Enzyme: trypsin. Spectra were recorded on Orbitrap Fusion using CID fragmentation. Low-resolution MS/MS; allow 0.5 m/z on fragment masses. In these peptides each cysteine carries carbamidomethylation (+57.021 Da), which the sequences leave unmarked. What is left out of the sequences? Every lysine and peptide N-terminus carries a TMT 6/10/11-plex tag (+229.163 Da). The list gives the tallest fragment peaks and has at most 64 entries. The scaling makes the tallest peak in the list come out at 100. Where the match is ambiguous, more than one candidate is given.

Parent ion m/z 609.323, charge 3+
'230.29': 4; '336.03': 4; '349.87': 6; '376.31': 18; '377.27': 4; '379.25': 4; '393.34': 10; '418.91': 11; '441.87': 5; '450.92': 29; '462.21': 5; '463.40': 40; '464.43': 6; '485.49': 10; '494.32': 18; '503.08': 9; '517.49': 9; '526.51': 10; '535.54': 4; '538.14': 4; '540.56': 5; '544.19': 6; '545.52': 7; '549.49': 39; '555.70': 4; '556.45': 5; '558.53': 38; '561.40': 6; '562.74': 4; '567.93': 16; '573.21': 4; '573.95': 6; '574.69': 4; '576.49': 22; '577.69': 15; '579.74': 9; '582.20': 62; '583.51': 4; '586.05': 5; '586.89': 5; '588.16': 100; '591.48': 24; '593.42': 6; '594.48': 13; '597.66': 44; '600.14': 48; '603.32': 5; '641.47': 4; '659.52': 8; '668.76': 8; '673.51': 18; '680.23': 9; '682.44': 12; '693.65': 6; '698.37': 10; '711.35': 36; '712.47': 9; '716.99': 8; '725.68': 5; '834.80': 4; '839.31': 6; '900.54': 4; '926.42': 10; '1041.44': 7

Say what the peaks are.
463.40 [y2], 549.49 [b8-18^2], 558.53 [b8^2], 711.35 [y4], 450.92 [b6^2], 673.51 [b10-18^2], 376.31 [y1], 494.32 [b7^2], 682.44 [b10^2], 393.34 [b5^2], 485.49 [b7-18^2], 926.42 [y6], 698.37 [b4], 680.23 [b4-18], 712.47 [y4 13C], 716.99 [b11-18^2], 1041.44 [y7], 349.87 [b4^2], 593.42 [y3-17], 561.40 [b3], 464.43 [y2 13C], 377.27 [y1 13C], 900.54 [b6]

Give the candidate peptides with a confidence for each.
#1 IAM[Oxidation]HSDSQTFSK - very strong

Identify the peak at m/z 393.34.
m/z: 393.34 | Ion: b5^2 | Description: the first 5 residues (IAMHS), charge 2+

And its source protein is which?
Calpain-7 (CAPN7, Q9Y6W3), residues 408 to 419.

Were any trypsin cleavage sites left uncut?
It has none.